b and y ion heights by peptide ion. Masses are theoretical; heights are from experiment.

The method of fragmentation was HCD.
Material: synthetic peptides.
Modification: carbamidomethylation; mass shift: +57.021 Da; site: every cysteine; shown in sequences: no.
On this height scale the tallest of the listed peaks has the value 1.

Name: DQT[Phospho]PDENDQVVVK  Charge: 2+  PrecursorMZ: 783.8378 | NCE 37
147.113 | 0.85 <y1>
244.093 | 0.74 <b2>
246.181 | 0.66 <y2>
345.250 | 0.38 <y3>
425.107 | 0.32 <b3>
444.318 | 0.25 <y4>
571.788 | 0.38 <y10²⁺>
572.377 | 0.33 <y5>
687.404 | 0.16 <y6>
801.446 | 0.27 <y7>
930.489 | 0.44 <y8>
1045.516 | 0.29 <y9>
1142.569 | 1.00 <y10>

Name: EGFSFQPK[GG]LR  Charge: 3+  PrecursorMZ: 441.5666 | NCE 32
175.119 | 0.09 <y1>
187.071 | 0.02 <b2>
288.203 | 0.13 <y2>
314.200 | 0.45 <y4²⁺>
334.140 | 0.03 <b3>
421.172 | 0.04 <b4>
530.341 | 0.11 <y3>
568.240 | 0.01 <b5>
627.394 | 1.00 <y4>
755.452 | 0.07 <y5>
902.521 | 0.02 <y6>
989.553 | 0.01 <y7>

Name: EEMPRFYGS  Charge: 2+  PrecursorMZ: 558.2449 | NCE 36
106.050 | 0.20 <y1>
163.071 | 0.11 <y2>
259.092 | 0.26 <b2>
363.682 | 0.03 <y6²⁺>
629.304 | 0.09 <y5>
643.287 | 0.05 <b5>
726.357 | 1.00 <y6>
790.355 | 0.03 <b6>
857.397 | 0.38 <y7>
986.440 | 0.04 <y8>
1010.440 | 0.03 <b8>

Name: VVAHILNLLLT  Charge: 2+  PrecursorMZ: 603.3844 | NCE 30
120.066 | 0.09 <y1>
199.144 | 0.03 <b2>
233.150 | 0.41 <y2>
374.229 | 0.11 <b7²⁺>
407.240 | 0.09 <b4>
430.771 | 0.21 <b8²⁺>
487.313 | 0.05 <b9²⁺>
520.324 | 0.13 <b5>
633.408 | 0.09 <b6>
747.451 | 0.35 <b7>
860.535 | 1.00 <b8>
973.619 | 0.55 <b9>
1086.703 | 0.02 <b10>

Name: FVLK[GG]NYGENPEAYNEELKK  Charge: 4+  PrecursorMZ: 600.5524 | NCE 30
147.113 | 0.12 <y1>
247.144 | 0.53 <b2>
275.208 | 0.08 <y2>
301.687 | 0.01 <b4²⁺>
358.708 | 0.02 <b5²⁺>
360.228 | 0.04 <b3>
380.714 | 0.02 <y6²⁺>
388.292 | 0.05 <y3>
407.543 | 0.14 <y10³⁺>
440.240 | 0.03 <b6²⁺>
462.245 | 0.06 <y7²⁺>
497.764 | 0.07 <y8²⁺>
517.334 | 0.07 <y4>
533.272 | 0.02 <b8²⁺>
562.285 | 0.06 <y9²⁺>
610.812 | 1.00 <y10²⁺>
646.377 | 0.06 <y5>
667.833 | 0.27 <y11²⁺>
680.660 | 0.15 <y16³⁺>
716.409 | 0.13 <b5>
718.355 | 0.24 <y17³⁺>
732.354 | 0.07 <y12²⁺>
751.378 | 0.03 <y18³⁺>
760.420 | 0.18 <y6>
760.865 | 0.29 <y13²⁺>
820.391 | 0.09 <b13²⁺>
842.397 | 0.13 <y14²⁺>
879.472 | 0.08 <b6>
899.418 | 0.19 <y15²⁺>
923.483 | 0.25 <y7>
994.520 | 0.45 <y8>
1020.487 | 0.04 <y16²⁺>
1065.536 | 0.03 <b8>
1123.563 | 0.10 <y9>
1220.616 | 0.18 <y10>

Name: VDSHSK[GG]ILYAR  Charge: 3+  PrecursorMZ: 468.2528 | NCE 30
175.119 | 0.13 <y1>
215.103 | 0.10 <b2>
246.156 | 0.12 <y2>
261.655 | 0.02 <y4²⁺>
384.685 | 0.04 <b6²⁺>
409.219 | 0.52 <y3>
439.194 | 0.03 <b4>
441.227 | 0.02 <b7²⁺>
482.782 | 0.02 <y7²⁺>
522.303 | 0.65 <y4>
526.226 | 0.04 <b5>
551.312 | 0.32 <y8²⁺>
594.828 | 0.36 <y9²⁺>
614.820 | 0.05 <b10²⁺>
635.388 | 0.27 <y5>
652.341 | 1.00 <y10²⁺>
768.363 | 0.06 <b6>
877.525 | 0.11 <y6>
881.448 | 0.05 <b7>
964.557 | 0.29 <y7>

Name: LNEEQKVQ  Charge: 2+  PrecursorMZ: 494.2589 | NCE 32
147.076 | 0.96 <y1>
228.134 | 1.00 <b2>
246.145 | 0.33 <y2>
357.177 | 0.22 <b3>
374.240 | 0.68 <y3>
502.298 | 0.71 <y4>
631.341 | 0.52 <y5>
742.373 | 0.32 <b6>
760.384 | 0.83 <y6>
841.441 | 0.16 <b7>
874.427 | 0.52 <y7>

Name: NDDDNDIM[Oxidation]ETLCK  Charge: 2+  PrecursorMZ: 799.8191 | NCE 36
147.113 | 0.18 <y1>
230.077 | 0.34 <b2>
307.143 | 1.00 <y2>
345.104 | 0.20 <b3>
420.228 | 0.30 <y3>
460.131 | 0.17 <b4>
521.275 | 0.34 <y4>
650.318 | 0.22 <y5>
689.201 | 0.07 <b6>
797.353 | 0.25 <y6>
910.437 | 0.12 <y7>
1254.534 | 0.08 <y10>
1369.561 | 0.06 <y11>

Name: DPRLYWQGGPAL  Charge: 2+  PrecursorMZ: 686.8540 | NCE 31
132.102 | 0.05 <y1>
203.139 | 0.06 <y2>
213.087 | 0.02 <b2>
300.192 | 1.00 <y3>
357.213 | 0.25 <y4>
369.188 | 0.09 <b3>
414.235 | 0.21 <y5>
416.211 | 0.02 <b6²⁺>
480.240 | 0.05 <b7²⁺>
482.272 | 0.08 <b4>
508.751 | 0.05 <b8²⁺>
537.262 | 0.36 <b9²⁺>
542.293 | 0.14 <y6>
585.788 | 0.16 <b10²⁺>
621.307 | 0.09 <b11²⁺>
629.341 | 0.04 <y11²⁺>
645.336 | 0.20 <b5>
728.373 | 0.10 <y7>
831.415 | 0.17 <b6>
891.436 | 0.03 <y8>
959.473 | 0.62 <b7>
1016.495 | 0.15 <b8>
1073.516 | 0.73 <b9>
1241.606 | 0.08 <b11>

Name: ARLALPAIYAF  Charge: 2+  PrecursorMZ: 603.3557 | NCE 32
166.086 | 0.22 <y1>
237.123 | 0.17 <y2>
311.705 | 0.06 <b6²⁺>
347.224 | 0.08 <b7²⁺>
400.187 | 0.03 <y3>
403.766 | 0.07 <b8²⁺>
412.267 | 0.02 <b4>
485.298 | 0.03 <b9²⁺>
525.351 | 0.12 <b5>
681.361 | 0.01 <y6>
693.441 | 0.56 <b7>
806.525 | 1.00 <b8>
969.588 | 0.24 <b9>
1040.625 | 0.05 <b10>

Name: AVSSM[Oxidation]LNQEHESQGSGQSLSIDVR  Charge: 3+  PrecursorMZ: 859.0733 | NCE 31
171.113 | 0.38 <b2>
175.119 | 0.16 <y1>
258.145 | 0.10 <b3>
274.187 | 1.00 <y2>
389.214 | 0.14 <y3>
492.212 | 0.03 <b5>
502.298 | 0.09 <y4>
589.330 | 0.42 <y5>
702.414 | 0.26 <y6>
789.446 | 0.49 <y7>
800.390 | 0.13 <y15²⁺>
864.911 | 0.04 <y16²⁺>
917.505 | 0.10 <y8>
928.940 | 0.08 <y17²⁺>
974.527 | 0.33 <y9>
985.962 | 0.29 <y18²⁺>
1042.504 | 0.26 <y19²⁺>
1061.559 | 0.13 <y10>
1116.021 | 0.08 <y20²⁺>
1118.580 | 0.42 <y11>
1159.537 | 0.17 <y21²⁺>
1203.053 | 0.36 <y22²⁺>
1246.639 | 0.11 <y12>
1333.671 | 0.25 <y13>
1462.713 | 0.11 <y14>
1599.772 | 0.03 <y15>

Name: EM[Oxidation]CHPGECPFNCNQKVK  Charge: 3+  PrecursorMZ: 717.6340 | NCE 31
147.113 | 0.33 <y1>
246.181 | 0.11 <y2>
374.276 | 0.08 <y3>
388.708 | 0.09 <y6²⁺>
445.729 | 0.11 <y7²⁺>
509.165 | 0.12 <b8²⁺>
567.790 | 0.62 <y9²⁺>
574.175 | 0.21 <b4>
616.378 | 0.12 <y5>
647.805 | 0.23 <y10²⁺>
776.408 | 0.38 <y6>
789.364 | 0.92 <y13²⁺>
857.292 | 0.14 <b7>
857.893 | 0.08 <y14²⁺>
890.451 | 1.00 <y7>
937.908 | 0.14 <y15²⁺>
1002.895 | 0.08 <b16²⁺>
1017.322 | 0.44 <b8>
1037.520 | 0.27 <y8>
1134.572 | 0.48 <y9>

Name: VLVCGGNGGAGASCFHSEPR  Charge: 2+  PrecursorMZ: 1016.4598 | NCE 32
175.119 | 0.11 <y1>
213.160 | 0.81 <b2>
272.172 | 1.00 <y2>
312.228 | 0.12 <b3>
401.214 | 0.12 <y3>
488.246 | 0.44 <y4>
625.305 | 0.32 <y5>
723.813 | 0.03 <y14²⁺>
752.323 | 0.03 <y15²⁺>
757.366 | 0.03 <b8>
772.374 | 0.16 <y6>
780.834 | 0.11 <y16²⁺>
860.849 | 0.32 <y17²⁺>
910.384 | 0.23 <y18²⁺>
932.404 | 0.16 <y7>
966.926 | 0.05 <y19²⁺>
1019.436 | 0.38 <y8>
1090.474 | 0.18 <y9>
1147.495 | 0.58 <y10>
1218.532 | 0.22 <y11>
1275.553 | 0.27 <y12>
1332.575 | 0.46 <y13>
1446.618 | 0.14 <y14>
1503.639 | 0.17 <y15>
1560.661 | 0.35 <y16>
1720.691 | 0.25 <y17>
1760.748 | 0.03 <b18>
1819.760 | 0.05 <y18>

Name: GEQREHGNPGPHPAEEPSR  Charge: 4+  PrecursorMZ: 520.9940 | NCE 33
175.119 | 0.07 <y1>
187.071 | 0.06 <b2>
236.119 | 0.01 <b4²⁺>
262.151 | 0.01 <y2>
359.204 | 0.33 <y3>
369.170 | 0.17 <b6²⁺>
391.860 | 0.04 <y11³⁺>
393.193 | 1.00 <y7²⁺>
397.681 | 0.18 <b7²⁺>
432.866 | 0.11 <b12³⁺>
454.702 | 0.71 <b8²⁺>
461.723 | 0.03 <y8²⁺>
465.217 | 0.02 <b13³⁺>
471.231 | 0.04 <b4>
488.246 | 0.19 <y4>
488.896 | 0.08 <b14³⁺>
494.568 | 0.02 <y14³⁺>
503.228 | 0.07 <b9²⁺>
510.249 | 0.06 <y9²⁺>
531.739 | 0.55 <b10²⁺>
531.910 | 0.04 <b15³⁺>
538.760 | 0.09 <y10²⁺>
574.924 | 0.04 <b16³⁺>
580.266 | 0.16 <b11²⁺>
587.286 | 0.66 <y11²⁺>
589.615 | 0.01 <y16³⁺>
600.274 | 0.09 <b5>
607.275 | 0.01 <b17³⁺>
617.289 | 0.57 <y5>
632.302 | 0.12 <y17³⁺>
636.286 | 0.02 <b18³⁺>
644.307 | 0.04 <y12²⁺>
648.795 | 0.62 <b12²⁺>
672.818 | 0.15 <y13²⁺>
688.326 | 0.52 <y6>
697.321 | 0.02 <b13²⁺>
737.333 | 0.08 <b6>
785.379 | 0.69 <y7>
794.354 | 0.06 <b7>
797.361 | 0.02 <b15²⁺>
861.883 | 0.03 <b16²⁺>
908.397 | 0.21 <b8>
910.409 | 0.01 <b17²⁺>
922.438 | 0.03 <y8>
1019.490 | 0.02 <y9>
1062.471 | 0.11 <b10>